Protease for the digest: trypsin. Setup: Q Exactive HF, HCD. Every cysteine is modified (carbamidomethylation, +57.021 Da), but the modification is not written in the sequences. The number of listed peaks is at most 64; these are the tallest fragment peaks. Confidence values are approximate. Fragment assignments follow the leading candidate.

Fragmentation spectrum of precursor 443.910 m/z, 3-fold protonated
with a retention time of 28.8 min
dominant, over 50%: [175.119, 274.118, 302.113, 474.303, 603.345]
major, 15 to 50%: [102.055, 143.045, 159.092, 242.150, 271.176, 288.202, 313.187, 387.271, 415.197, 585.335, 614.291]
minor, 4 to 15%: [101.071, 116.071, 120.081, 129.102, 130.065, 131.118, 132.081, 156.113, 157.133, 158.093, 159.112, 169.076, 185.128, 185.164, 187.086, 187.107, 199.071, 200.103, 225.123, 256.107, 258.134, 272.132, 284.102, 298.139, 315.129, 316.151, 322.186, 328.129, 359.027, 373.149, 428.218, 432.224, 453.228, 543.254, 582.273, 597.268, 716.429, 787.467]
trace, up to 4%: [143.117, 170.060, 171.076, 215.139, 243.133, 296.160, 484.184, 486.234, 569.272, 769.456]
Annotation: y1 175.119, y2 288.202, y3 387.271, y4 474.303, y5 603.345, y6 716.429, y7 787.467, b2 302.113, b3 415.197, b4 543.254, b5 614.291, y1-NH3 158.093, y2-NH3 271.176, y5-H2O 585.335, y7-H2O 769.456, b2-H2O 284.102, b5-NH3 597.268, a2 274.118, internal AI-CO 157.133, internal SV-CO 159.112, internal AI 185.128, internal SV 187.107, internal QA 200.103, internal IE-CO 215.139, internal IE-H2O 225.123, internal LQ 242.150, internal IE 243.133, internal ESV-H2O 298.139, internal LQA 313.187, internal ESV 316.151, imm(Q) 101.071, imm(E) 102.055, imm(W) 159.092
Peptide candidates:
#1 DWLQAIESVIR: very strong, 99%
Modifications: none; Theoretical neutral mass: 1328.7089 Da; Bonds covered: 9 of 10